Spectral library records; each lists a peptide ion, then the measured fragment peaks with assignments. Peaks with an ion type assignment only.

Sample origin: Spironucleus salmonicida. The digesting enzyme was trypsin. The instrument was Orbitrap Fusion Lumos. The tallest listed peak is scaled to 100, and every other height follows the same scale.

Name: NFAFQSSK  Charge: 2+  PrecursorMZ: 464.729
[
120.080 | 75.4% (immonium F)
129.102 | 38.0% (y1-H2O+)
147.112 | 14.6% (y1+)
234.123 | 81.5% (a2+)
245.091 | 9.4% (b2-NH3+)
262.117 | 11.0% (b2+)
321.175 | 32.1% (y3+)
333.156 | 8.8% (b3+)
432.207 | 13.2% (y4-NH3+)
596.303 | 70.9% (y5+)
667.337 | 100.0% (y6+)
]
Conf.: high